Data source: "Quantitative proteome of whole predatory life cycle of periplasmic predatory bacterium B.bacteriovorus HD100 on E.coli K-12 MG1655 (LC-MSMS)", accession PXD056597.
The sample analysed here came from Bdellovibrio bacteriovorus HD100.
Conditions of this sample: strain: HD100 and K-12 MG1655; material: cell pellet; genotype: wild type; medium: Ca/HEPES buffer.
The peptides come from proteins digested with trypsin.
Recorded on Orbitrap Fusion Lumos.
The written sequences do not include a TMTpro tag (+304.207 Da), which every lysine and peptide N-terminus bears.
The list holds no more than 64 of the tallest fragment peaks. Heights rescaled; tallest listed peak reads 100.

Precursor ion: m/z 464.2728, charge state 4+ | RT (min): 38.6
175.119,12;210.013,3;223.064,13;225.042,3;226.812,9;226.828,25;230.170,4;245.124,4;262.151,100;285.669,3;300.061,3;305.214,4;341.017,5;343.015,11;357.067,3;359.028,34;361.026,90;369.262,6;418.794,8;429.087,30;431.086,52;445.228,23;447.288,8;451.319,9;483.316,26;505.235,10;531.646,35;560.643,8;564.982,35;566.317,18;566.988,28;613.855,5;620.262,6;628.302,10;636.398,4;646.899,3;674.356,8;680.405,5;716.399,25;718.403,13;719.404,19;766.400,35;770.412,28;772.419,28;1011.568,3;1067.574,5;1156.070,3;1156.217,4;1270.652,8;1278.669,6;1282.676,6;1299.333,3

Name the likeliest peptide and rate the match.
KVEIRDAGDSR (confidence 99%)

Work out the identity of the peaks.
y1: 175.119
y2: 262.151
y5: 505.235
y6: 620.262
y8^2: 445.228
b1^2: 369.262
b2^2: 418.794
b3^2: 483.316
b9^3: 531.646
y2-17: 245.124
tag ion: 305.214

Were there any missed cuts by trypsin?
2 in total, after K1 and R5.